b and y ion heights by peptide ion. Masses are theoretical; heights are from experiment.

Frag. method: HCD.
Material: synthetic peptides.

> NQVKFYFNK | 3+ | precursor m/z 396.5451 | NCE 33
846.451 : 8 y_6
718.356 : 41 y_5
571.287 : 46 y_4
473.263 : 5 y_7(2+)
423.729 : 18 y_6(2+)
408.224 : 100 y_3
359.682 : 5 y_5(2+)
342.177 : 7 b_3
286.147 : 4 y_4(2+)
261.156 : 74 y_2
243.109 : 15 b_2
204.616 : 6 y_3(2+)
147.113 : 38 y_1

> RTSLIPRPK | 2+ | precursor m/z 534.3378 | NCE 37
911.567 : 35 y_8
810.520 : 29 y_7
723.488 : 8 y_6
668.409 : 10 b_6
610.404 : 11 y_5
571.356 : 49 b_5
497.319 : 25 y_4
461.285 : 14 b_8(2+)
458.272 : 14 b_4
412.759 : 100 b_7(2+)
244.166 : 50 y_2
147.113 : 43 y_1

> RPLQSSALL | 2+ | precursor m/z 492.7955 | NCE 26
853.489 : 58 b_8
740.405 : 100 b_7
669.368 : 8 b_6
582.336 : 2 b_5
495.304 : 4 b_4
490.287 : 1 y_5
427.248 : 16 b_8(2+)
403.255 : 1 y_4
370.706 : 10 b_7(2+)
367.245 : 1 b_3
335.188 : 3 b_6(2+)
316.223 : 1 y_3
291.672 : 1 b_5(2+)
254.161 : 2 b_2
248.156 : 1 b_4(2+)
245.186 : 19 y_2
132.102 : 25 y_1

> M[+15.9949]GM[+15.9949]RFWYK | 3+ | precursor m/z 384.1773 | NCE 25
841.348 : 3 b_6
655.269 : 3 b_5
643.324 : 8 y_4
502.245 : 100 y_7(2+)
496.255 : 20 y_3
473.734 : 28 y_6(2+)
421.178 : 3 b_6(2+)
400.216 : 24 y_5(2+)
322.166 : 3 y_4(2+)
310.176 : 82 y_2
254.604 : 2 b_4(2+)
205.064 : 2 b_2
155.592 : 2 y_2(2+)
147.113 : 45 y_1

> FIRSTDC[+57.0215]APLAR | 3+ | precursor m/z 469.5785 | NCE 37
880.398 : 7 b_7
720.367 : 58 b_6
687.361 : 3 y_6
605.341 : 3 b_5
573.788 : 3 y_10(2+)
527.330 : 10 y_5
456.293 : 100 y_4
452.221 : 15 y_8(2+)
360.687 : 2 b_6(2+)
359.240 : 23 y_3
246.156 : 11 y_2
228.650 : 21 y_4(2+)
175.119 : 35 y_1

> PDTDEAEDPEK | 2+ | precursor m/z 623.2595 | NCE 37
1148.459 : 14 y_10
1033.432 : 13 y_9
932.384 : 8 y_8
873.311 : 7 b_8
817.357 : 9 y_7
758.284 : 3 b_7
688.315 : 12 y_6
629.241 : 4 b_6
617.278 : 6 y_5
558.204 : 5 b_5
488.235 : 14 y_4
429.162 : 15 b_4
373.208 : 100 y_3
314.135 : 10 b_3
276.155 : 10 y_2
213.087 : 39 b_2
147.113 : 18 y_1